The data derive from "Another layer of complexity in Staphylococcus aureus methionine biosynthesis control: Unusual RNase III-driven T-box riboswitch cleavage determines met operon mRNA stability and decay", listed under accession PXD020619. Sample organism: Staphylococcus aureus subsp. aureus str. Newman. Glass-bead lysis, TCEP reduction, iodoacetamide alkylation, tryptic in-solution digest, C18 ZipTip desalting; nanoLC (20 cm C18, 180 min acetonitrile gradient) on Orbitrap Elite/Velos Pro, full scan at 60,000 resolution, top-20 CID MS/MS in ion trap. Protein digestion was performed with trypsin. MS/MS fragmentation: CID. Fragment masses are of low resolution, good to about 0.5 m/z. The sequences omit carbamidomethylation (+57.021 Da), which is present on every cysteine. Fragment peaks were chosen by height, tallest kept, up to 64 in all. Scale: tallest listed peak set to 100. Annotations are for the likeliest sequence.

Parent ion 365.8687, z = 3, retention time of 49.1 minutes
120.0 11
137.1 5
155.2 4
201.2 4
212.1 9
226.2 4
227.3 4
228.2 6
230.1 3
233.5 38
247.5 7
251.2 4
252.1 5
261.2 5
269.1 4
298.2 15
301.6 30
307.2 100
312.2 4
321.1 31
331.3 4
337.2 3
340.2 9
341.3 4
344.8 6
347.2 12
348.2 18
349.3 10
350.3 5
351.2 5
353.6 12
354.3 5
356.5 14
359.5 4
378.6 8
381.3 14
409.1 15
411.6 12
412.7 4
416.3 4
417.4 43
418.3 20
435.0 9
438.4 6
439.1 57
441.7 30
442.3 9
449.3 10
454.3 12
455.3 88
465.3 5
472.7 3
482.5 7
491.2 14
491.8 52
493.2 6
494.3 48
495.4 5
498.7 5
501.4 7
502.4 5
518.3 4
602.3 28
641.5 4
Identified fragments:
| m/z | ion |
|---|---|
| 155.2 | y(1) +K[Label:13C(6)15N(2)] |
| 226.2 | y(2) +A |
| 340.2 | y(3) +N |
| 455.3 | y(4) +D |
| 228.2 | y(4)(2+) |
| 602.3 | y(5) +F |
| 301.6 | y(5)(2+) |
| 381.3 | b(3) +VR[Label:13C(6)15N(4)]D |
| 494.3 | b(4) +L |
| 641.5 | b(5) +F |
| 321.1 | b(5)(2+) |
| 120.0 | Imm-F |
| 495.4 | b(4) iso1 |
Putative peptide: VR[Label:13C(6)15N(4)]DLFDNAK[Label:13C(6)15N(2)], 0.98
Modifications: a heavy SILAC label on R2 and a heavy SILAC label on K9
Formula: C35[13C]12H76N8[15N]6O15
Monoisotopic mass: 1094.5839 Da
Explained intensity: 30%
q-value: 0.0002
Species: Staphylococcus aureus
Measured neutral mass: 1094.584 Da
Order not shown by the fragments: V1-D3